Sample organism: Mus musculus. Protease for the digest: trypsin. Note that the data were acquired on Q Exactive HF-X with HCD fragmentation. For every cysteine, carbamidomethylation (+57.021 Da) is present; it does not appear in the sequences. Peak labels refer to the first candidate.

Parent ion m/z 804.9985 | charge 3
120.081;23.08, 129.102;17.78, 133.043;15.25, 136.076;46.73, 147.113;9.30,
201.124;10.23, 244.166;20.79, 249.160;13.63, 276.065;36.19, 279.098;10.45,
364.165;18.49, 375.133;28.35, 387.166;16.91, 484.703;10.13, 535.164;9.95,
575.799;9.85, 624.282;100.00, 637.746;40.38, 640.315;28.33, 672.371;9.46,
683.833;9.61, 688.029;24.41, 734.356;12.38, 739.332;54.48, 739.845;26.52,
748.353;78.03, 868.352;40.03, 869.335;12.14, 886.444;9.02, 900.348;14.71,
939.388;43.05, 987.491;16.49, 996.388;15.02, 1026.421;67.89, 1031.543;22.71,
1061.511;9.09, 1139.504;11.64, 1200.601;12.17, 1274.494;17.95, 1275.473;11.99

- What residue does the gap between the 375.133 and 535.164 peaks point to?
  A difference of 160.031 is observed; it matches cysteine (C) with carbamidomethylation, residue mass 160.031.

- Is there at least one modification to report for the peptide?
  No.

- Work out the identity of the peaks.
  y1 +K = 147.113, y3 +GC = 364.165, y5 +PY = 624.282, y7 +ED = 868.352, y8 +A = 939.388, y9 +S = 1026.421, y10 +L = 1139.504, b2 +CD = 276.065, b3 +V = 375.133, b4 +C = 535.164, b8 = 996.388, b10 +YD = 1274.494, b10(2+) = 637.746, y1-18 = 129.102, a1 = 133.043, internal-LS = 201.124, internal-YD = 279.098, imm F = 120.081, imm Y = 136.076

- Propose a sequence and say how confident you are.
  CDVCKEGFYDLSAEDPYGCK (prob. 99%)

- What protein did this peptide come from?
  Laminin subunit beta-1 (Lamb1, P02469), residues 437 to 456.